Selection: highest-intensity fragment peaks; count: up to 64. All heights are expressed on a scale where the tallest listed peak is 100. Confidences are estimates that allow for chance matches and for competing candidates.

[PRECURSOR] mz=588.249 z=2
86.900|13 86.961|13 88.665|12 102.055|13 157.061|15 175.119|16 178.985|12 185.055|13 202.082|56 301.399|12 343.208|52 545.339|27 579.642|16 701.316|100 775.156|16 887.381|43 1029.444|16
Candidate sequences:
  SNSGEGGEDPAR	90%
Modifications: none; Matched intensity: 66%; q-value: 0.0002
Assigned peaks: y1 175.119; y3 343.208; y7 701.316; y9 887.381; b2 202.082; b2-NH3 185.055; E immonium 102.055

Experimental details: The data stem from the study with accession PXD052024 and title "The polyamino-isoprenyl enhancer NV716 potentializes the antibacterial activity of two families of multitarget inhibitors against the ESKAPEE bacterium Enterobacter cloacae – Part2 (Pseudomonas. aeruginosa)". Species sampled: Pseudomonas aeruginosa BWHPSA046. Target proteins of the cyclophostin/cyclipostin analog inhibitor probe CyC32yne were captured from a total lysate of Pseudomonas aeruginosa PAO1 by click-chemistry activity-based protein profiling. Probe-treated lysate was compared with a DMSO control lysate by label-free proteomics. Sample details: strain: PAO1; material: total cell lysate; extract: streptavidin enrichment of desthiobiotin-clicked proteins. Protease for the digest: trypsin. Instrument = Q Exactive Plus. Fragments with a clear isotope pattern were recalculated as singly charged ions.